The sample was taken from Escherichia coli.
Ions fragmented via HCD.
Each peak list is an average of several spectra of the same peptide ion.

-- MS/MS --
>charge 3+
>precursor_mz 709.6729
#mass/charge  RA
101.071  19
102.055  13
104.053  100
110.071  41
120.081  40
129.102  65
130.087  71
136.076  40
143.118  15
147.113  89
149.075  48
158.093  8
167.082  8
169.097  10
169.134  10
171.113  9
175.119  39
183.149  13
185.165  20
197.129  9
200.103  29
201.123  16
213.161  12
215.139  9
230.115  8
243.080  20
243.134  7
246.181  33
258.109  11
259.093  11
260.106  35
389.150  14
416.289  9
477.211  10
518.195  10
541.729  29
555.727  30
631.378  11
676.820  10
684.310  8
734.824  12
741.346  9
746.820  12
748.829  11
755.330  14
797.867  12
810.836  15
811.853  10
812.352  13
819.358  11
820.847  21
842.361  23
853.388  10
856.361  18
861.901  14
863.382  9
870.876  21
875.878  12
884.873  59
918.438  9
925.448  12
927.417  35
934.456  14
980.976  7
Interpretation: MQEEIAQLEVTGESGAGLVK, carrying a potassium ion in place of a proton (+37.956 Da) at an undetermined site [90%]
Protein match: Nucleoid-associated protein YbaB (ybaB, P0A8B5) | Residues: 24-43
Peak annotations: y1 at 147.113, y2 at 246.181, y4 at 416.289, y7 at 631.378, y18++ at 934.456, b2 at 260.106, b3 at 389.150, y1-H2O at 129.102, y1-NH3 at 130.087, y18-H2O++ at 925.448, b2-NH3 at 243.080, Q immonium at 101.071, E immonium at 102.055, M immonium at 104.053